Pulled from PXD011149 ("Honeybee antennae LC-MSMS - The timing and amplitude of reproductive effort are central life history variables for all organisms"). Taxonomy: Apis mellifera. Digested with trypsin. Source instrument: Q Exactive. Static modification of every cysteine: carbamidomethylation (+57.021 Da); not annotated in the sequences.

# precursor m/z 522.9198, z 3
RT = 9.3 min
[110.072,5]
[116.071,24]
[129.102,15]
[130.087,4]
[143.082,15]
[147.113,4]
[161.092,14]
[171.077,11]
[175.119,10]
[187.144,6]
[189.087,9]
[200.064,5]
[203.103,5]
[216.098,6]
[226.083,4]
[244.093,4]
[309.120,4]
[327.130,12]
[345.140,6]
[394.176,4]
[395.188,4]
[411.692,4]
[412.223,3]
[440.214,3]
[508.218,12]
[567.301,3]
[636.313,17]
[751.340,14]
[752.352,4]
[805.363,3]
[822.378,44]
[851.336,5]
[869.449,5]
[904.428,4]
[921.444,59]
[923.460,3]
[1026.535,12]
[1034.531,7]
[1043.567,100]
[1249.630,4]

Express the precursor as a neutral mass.
A neutral mass of 1565.738 Da follows from (m/z − 1.00728) × 3.

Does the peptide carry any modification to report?
No, none.

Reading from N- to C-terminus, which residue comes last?
Lysine (K).

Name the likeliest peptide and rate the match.
STENTIVADKNCSK (prob. 99%)

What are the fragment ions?
mz,ion
129.10,y1-H2O
130.09,y1-NH3
147.11,y1
161.09,a2
171.08,b2-H2O
189.09,b2
216.10,int NT
226.08,int EN-H2O
244.09,int EN
327.13,int TEN-H2O
345.14,int TEN
394.18,y3
411.69,y7^2
508.22,y4
636.31,y5
751.34,y6
822.38,y7
904.43,y8-NH3
921.44,y8
1034.53,y9
1249.63,y11

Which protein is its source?
Proteasome subunit beta (408353, A0A7M7R2D4), residues 59 to 72.

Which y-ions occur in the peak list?
y1, y3, y4, y5, y6, y7, y8, y9 and y11.